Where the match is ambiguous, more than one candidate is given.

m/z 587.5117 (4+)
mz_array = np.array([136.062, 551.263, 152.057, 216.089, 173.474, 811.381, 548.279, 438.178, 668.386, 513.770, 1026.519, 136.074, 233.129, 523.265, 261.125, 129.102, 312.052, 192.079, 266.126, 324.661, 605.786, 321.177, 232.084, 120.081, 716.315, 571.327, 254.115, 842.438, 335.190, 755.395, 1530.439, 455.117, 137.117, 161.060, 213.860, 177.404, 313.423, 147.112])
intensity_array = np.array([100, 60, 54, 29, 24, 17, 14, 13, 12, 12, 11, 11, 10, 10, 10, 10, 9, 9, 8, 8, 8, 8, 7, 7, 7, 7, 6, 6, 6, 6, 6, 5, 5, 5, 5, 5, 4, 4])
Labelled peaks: y1 +K 147.112 | y3 +SS 321.177 | y5 +HL 571.327 | y6 +P 668.386 | y7 +S 755.395 | y8 +S 842.438 | y10 +PS 1026.519 | y10^2 513.770 | b2 +HQ 266.126 | b4 +DG 438.178 | b5 +L 551.263 | b6^2 +P 324.661 | b7 +Y 811.381 | y1-18 129.102 | y11-98^2 548.279 | y12-98^2 605.786 | a5 523.265 | imm Y 136.074
Proposed sequence: HQDGLPYIDDS[Phospho]PSSSPHLSSK, 0.99
Formula: C97H148N27O39P; Theoretical neutral mass: 2346.0165 Da; Matched intensity: 42%; Backbone bonds with an ion: 12 of 20; Precursor neutral mass: 2346.018 Da; Residues the ladder does not order: H1-Q2, D3-G4, I8-S11, P12-S13, H17-L18

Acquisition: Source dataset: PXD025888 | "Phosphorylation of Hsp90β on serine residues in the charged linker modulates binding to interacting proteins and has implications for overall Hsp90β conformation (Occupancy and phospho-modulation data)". Sample: Homo sapiens. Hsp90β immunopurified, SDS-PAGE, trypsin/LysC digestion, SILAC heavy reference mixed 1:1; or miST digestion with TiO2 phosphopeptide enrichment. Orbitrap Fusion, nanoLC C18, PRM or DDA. For these measurements the instrument was Orbitrap Fusion.